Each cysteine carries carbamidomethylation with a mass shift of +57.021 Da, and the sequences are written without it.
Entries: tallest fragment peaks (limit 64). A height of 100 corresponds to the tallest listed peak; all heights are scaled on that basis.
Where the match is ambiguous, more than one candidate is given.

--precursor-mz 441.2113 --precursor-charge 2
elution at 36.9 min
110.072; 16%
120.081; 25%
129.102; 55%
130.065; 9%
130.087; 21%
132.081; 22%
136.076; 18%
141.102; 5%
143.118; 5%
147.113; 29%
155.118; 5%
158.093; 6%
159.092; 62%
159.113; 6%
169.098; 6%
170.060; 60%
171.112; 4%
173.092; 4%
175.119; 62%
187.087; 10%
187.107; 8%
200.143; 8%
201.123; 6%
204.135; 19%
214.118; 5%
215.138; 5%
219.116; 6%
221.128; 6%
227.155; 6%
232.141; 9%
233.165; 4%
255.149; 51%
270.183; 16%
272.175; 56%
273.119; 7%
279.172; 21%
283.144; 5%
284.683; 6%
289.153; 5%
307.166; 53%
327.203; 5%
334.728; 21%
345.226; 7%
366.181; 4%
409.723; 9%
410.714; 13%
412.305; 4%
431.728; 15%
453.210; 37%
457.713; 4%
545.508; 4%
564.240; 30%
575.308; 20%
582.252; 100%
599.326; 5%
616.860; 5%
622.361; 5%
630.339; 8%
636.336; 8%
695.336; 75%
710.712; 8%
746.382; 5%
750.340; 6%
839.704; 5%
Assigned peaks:
136.076 → Y immonium
158.093 → y1-NH3
159.092 → W immonium
175.119 → y1
272.175 → a2
273.119 → y2-NH3
453.210 → y3
564.240 → y4-H2O
582.252 → y4
695.336 → y5
Plausible peptides:
* WIEYDR (prob. 98%)
Formula: C41H56N10O12
Calculated monoisotopic mass: 880.4079 Da
Mass error: +0.1 ppm
Share of listed intensity explained: 40%
Protein's organism: Homo sapiens
Precursor neutral mass: 880.408 Da
Residues whose order the peaks leave open: Y4-D5

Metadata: The sample analysed here came from Homo sapiens. The proteins were cleaved with trypsin. Precursors were fragmented using HCD.